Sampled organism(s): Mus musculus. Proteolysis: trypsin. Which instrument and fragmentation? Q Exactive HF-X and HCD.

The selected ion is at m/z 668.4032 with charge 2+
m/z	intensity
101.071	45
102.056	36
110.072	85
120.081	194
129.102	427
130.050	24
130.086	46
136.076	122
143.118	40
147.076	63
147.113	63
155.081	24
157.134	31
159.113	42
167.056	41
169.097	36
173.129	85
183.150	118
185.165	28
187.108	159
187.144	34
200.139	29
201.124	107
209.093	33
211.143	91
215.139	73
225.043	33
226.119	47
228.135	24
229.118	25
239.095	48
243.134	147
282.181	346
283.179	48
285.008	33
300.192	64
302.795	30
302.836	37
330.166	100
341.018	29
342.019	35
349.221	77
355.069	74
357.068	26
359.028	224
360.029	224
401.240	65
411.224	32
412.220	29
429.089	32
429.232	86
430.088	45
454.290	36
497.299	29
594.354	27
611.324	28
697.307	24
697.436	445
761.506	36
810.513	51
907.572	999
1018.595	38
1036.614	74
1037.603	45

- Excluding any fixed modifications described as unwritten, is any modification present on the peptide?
  None to report.

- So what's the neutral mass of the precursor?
  1334.792 Da; that is (m/z − 1.00728) times 2.

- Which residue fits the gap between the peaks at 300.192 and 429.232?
  The separation is 129.040, consistent with glutamate (E) at residue mass 129.043.

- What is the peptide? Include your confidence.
  VSLEPLPARLLQ [confident, 99%]

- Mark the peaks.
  {"immonium Q": 101.071, "immonium E": 102.056, "y1-NH3+": 130.050, "y1+": 147.076, "a2+": 159.113, "b2-H2O+": 169.097, "SL-CO internal": 173.129, "PL-CO internal": 183.150, "b2+": 187.108, "SL internal": 201.124, "PL internal": 211.143, "y2-NH3+": 243.134, "b3-H2O+": 282.181, "b3+": 300.192, "SLE internal": 330.166, "y6++": 349.221, "a4+": 401.240, "b4-H2O+": 411.224, "b4+": 429.232, "y8++": 454.290, "y6+": 697.436, "y7+": 810.513, "y8+": 907.572, "y9-H2O+": 1018.595, "y9+": 1036.614}

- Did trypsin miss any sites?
  1: after R9.